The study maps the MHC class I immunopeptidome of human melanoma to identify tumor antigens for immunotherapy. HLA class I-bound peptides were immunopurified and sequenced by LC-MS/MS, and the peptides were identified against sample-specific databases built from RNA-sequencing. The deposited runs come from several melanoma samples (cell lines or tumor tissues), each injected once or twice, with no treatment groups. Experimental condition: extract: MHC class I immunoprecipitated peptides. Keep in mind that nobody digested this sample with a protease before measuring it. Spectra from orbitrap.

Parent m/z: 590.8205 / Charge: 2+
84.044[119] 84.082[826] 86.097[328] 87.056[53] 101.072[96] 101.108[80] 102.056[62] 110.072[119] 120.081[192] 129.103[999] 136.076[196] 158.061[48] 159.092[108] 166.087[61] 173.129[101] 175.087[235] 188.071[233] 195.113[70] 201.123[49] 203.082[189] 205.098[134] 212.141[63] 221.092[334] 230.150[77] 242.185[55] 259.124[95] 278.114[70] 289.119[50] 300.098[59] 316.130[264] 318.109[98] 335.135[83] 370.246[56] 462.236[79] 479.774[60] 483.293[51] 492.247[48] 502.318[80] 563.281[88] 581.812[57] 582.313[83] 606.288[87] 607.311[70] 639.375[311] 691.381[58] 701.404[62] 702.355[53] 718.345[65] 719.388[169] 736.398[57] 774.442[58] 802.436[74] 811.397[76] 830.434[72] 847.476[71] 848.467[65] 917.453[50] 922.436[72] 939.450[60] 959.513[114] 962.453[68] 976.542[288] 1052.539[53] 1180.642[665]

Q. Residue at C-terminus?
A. It is tryptophan (W).

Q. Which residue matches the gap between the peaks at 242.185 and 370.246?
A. The distance between the peaks is 128.061, which fits the residue mass of glutamine (Q), 128.059.

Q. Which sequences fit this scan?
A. KLQTFTKEW
Certainty: 0.99
Close rivals: none in contention

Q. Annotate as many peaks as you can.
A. y1 (205.098); y3 (462.236); y4 (563.281); y6 (811.397); y7 (939.450); y8 (1052.539); b2 (242.185); b3 (370.246); b8 (976.542); y2-H2O (316.130); y7-NH3 (922.436); b6-H2O (701.404); b8-NH3 (959.513); b8-H2O++ (479.774); a1 (101.108); parent-H2O++ (581.812); parent-NH3++ (582.313); immonium E-H2O (84.044); immonium K-NH3 (84.082); immonium L/I (86.097); immonium Q (101.072); immonium E (102.056); immonium F (120.081); immonium W (159.092)

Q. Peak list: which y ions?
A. y1, y3, y4, y6, y7 and y8.

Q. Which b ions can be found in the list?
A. b2, b3 and b8.

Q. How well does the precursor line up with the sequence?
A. The calculated m/z comes out at 590.8217, for an error of -2.0 ppm.